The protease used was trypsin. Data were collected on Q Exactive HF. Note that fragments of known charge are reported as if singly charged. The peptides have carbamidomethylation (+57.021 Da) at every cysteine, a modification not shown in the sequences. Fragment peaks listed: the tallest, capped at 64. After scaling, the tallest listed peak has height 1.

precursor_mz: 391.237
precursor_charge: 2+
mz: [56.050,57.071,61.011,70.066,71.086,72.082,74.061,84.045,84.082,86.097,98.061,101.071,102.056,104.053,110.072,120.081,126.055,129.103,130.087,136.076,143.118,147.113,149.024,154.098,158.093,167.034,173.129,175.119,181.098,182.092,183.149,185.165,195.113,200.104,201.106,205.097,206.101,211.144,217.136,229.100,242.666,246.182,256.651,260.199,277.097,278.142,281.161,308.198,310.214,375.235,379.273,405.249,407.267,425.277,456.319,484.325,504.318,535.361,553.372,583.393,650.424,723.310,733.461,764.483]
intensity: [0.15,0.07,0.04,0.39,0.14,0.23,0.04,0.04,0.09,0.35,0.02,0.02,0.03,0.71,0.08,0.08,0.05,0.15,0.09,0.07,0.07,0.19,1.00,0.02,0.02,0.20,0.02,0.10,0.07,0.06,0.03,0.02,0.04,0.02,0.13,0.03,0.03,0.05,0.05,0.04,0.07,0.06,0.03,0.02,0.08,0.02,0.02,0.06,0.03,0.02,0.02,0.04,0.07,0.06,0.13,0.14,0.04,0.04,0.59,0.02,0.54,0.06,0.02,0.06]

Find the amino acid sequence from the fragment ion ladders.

In neutral form, the 2+ precursor at m/z 391.237 has a mass of 780.459 Da.

y series, C-terminal residue first, counted from water plus a proton (19.018):
y1 147.113: +128.095 = K
y2 246.182: +99.069 = V
y4 456.319: +210.137 = possibly L/I + P (order not shown)
y5 553.372: +97.053 = P
y6 650.424: +97.052 = P
Last y ion to whole peptide (MH+): 131.04 = M

Putting the steps together: MPP[210.137]VK. This is not a full sequence.

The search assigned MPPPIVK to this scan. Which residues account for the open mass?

210.137 Da is PI, whose residues add up to 210.137.
The whole peptide comes to 780.457 Da, against 780.459 measured.

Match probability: 0.99
Peak annotations: 70.066 = immonium P, 72.082 = immonium V, 84.082 = immonium K-NH3, 86.097 = immonium L/I, 104.053 = immonium M, 129.103 = y1-H2O, 130.087 = y1-NH3, 147.113 = y1, 183.149 = internal PI-CO, 195.113 = internal PP, 201.106 = a2, 211.144 = internal PI, 229.100 = b2, 246.182 = y2, 308.198 = internal PPI, 310.214 = internal PIV, 405.249 = internal PPPI, 407.267 = internal PPIV, 456.319 = y4, 504.318 = internal PPPIV, 553.372 = y5, 650.424 = y6